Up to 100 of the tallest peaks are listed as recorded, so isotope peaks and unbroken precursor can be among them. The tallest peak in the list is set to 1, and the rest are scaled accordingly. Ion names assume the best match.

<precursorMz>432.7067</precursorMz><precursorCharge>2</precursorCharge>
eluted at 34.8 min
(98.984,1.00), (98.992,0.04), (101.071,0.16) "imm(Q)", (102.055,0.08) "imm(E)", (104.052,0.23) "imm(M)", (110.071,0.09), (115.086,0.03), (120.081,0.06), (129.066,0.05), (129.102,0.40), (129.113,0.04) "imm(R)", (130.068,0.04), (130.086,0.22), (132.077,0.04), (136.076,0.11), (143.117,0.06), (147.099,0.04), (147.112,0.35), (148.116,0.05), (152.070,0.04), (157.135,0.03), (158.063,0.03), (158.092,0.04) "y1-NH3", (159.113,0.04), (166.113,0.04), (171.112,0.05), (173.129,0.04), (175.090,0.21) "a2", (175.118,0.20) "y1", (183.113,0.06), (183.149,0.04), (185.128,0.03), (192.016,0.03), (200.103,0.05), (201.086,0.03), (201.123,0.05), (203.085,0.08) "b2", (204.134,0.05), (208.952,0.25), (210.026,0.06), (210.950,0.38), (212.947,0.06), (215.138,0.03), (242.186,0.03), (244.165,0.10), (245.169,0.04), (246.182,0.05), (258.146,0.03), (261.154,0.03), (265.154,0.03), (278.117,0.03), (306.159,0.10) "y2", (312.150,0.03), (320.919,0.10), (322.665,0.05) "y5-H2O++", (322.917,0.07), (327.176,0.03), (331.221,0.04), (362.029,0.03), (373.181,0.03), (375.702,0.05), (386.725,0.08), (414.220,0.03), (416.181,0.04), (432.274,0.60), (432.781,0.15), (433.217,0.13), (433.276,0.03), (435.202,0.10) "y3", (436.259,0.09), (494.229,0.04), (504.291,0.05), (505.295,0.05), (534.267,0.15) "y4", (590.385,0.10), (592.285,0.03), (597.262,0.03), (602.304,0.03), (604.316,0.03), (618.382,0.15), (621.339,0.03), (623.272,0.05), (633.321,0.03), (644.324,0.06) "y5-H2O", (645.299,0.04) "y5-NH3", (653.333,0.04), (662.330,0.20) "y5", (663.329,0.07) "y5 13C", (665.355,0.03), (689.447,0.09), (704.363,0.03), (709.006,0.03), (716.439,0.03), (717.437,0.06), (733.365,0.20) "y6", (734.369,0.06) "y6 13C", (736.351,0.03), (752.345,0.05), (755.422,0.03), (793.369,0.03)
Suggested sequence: MAQVEMR
Estimated confidence: confident
Modified residues: none
Error: -0.6 ppm
Matched intensity: 23%
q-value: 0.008
Order not fixed by the main ion series: none

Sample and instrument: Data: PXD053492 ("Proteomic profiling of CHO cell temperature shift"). The sample was obtained from Cricetulus griseus. Sample details: strain: CHO-K1 (monoclonal antibody producing); material: cells; medium: SFM-II; treatment: temperature shift to 31 °C. Digestion was done with trypsin. Precursors were fragmented using HCD; instrument: Orbitrap Eclipse.